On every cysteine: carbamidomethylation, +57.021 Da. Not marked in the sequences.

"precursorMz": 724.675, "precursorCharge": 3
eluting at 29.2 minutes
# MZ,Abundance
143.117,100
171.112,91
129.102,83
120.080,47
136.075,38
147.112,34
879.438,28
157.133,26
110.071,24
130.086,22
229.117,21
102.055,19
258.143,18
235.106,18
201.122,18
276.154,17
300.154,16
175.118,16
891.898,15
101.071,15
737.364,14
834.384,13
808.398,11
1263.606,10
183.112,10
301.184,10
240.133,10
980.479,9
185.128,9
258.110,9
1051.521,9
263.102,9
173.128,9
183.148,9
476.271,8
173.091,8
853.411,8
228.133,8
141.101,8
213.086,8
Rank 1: VALDFEQEMAMVASSSSLEK (90%)
Formula: C92H150N22O34S2
Calculated mass: 2171.0126 Da
Explained intensity: 72%
Source protein: POTE ankyrin domain family member J (POTEJ, P0CG39)
Position in protein: 882-901
Protein's organism: Homo sapiens
Neutral mass: 2171.003 Da
Specificity: one end was not made by the enzyme
What each peak is:
147.112 → y1
276.154 → y2
476.271 → y4
737.364 → y7
808.398 → y8
171.112 → b2
129.102 → y1-18
130.086 → y1-17
258.143 → y2-18
143.117 → a2
157.133 → int AL-28
173.128 → int SL-28
183.112 → int SL-18
185.128 → int AL
201.122 → int SL
229.117 → int LD
235.106 → int DF-28
263.102 → int DF
300.154 → int ALD
101.071 → Imm-Q
102.055 → Imm-E
120.080 → Imm-F

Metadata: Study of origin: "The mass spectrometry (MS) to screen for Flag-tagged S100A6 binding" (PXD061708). The sample was obtained from Homo sapiens. Sample conditions: strain: HEK-293T; material: cell lysate; treatment: anti-Flag pull-down of Flag-S100A6; genotype: overexpression of Flag-S100A6; extract: anti-Flag immunoprecipitate, SDS-PAGE gel band. Proteins were proteolysed with trypsin. MS2 spectra: HCD, acquired on Q Exactive.